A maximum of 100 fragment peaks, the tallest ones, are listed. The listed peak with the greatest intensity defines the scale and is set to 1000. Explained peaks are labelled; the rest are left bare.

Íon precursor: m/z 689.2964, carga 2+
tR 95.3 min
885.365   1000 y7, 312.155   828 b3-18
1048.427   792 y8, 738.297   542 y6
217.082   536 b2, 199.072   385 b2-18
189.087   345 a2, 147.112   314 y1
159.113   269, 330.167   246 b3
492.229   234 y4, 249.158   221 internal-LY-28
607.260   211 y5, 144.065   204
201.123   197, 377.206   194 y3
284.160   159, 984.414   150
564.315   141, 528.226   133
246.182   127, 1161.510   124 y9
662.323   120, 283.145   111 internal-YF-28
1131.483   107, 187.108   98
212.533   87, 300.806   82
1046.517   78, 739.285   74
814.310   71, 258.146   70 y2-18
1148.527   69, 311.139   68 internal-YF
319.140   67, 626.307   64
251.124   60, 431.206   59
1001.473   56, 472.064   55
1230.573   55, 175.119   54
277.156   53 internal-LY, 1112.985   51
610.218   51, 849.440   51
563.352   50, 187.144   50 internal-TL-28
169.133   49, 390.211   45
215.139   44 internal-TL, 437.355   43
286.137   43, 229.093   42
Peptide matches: {"DTLYFMDDTEK": "almost certain, 99%"}
Mods: none
Chemical formula: C60H88N12O23S
Theoretical neutral mass: 1376.5806 Da
Explained intensity: 68%
Organism: Rattus norvegicus
Measured neutral mass: 1376.578 Da
Order taken from the database: D1-T2, T9-E10

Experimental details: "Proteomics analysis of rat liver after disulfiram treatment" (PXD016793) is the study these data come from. The sample was obtained from Rattus norvegicus. Recorded for this sample: strain: Sprague-Dawley; material: liver; treatment: none (standard diet alone); dose: 0 mg/kg body weight; medium: standard diet; time: 12 weeks. The proteins had been digested by trypsin. Instrument: Q Exactive, HCD.